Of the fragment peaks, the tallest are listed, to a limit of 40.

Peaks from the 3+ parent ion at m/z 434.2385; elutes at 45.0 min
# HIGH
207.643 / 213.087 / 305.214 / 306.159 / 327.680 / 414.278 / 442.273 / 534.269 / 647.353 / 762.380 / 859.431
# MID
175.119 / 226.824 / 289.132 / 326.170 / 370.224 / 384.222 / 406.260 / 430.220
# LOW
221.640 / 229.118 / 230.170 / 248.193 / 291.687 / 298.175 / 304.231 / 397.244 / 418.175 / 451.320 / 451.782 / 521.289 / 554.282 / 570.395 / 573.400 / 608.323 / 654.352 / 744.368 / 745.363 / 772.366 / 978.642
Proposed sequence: (+304.21)-HPDIVEMR [very strong]
Mods: a TMTpro tag on the N-terminus | Monoisotopic mass: 1299.6930 Da | Error: +0.5 ppm | Protein match: Succinate--CoA ligase [ADP-forming] subunit beta (sucC, Q6MGW1) | Protein positions: 226-233 | Species: Bdellovibrio bacteriovorus
Annotated peaks: 442.27 b1, 762.38 y6, 414.28 a1, 647.35 y5, 327.68 b3(2+), 534.27 y4, 306.16 y2, 213.09 internal PD, 859.43 y7, 305.21 cleaved tag, 175.12 y1, 326.17 internal PDI, 430.22 y7(2+), 289.13 y2-NH3, 384.22 b4(2+), 229.12 internal DI, 221.64 b1(2+), 654.35 b3, 418.18 y3-NH3, 744.37 y6-H2O, 554.28 internal PDIVE

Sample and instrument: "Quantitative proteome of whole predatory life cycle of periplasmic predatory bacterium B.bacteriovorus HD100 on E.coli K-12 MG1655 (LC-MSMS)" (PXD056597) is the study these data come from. The sample originates from Bdellovibrio bacteriovorus HD100. Conditions of this sample: strain: HD100 and K-12 MG1655; material: cell pellet; genotype: wild type; medium: Ca/HEPES buffer. The digesting enzyme was trypsin. Measurements were performed with Orbitrap Fusion Lumos as the instrument.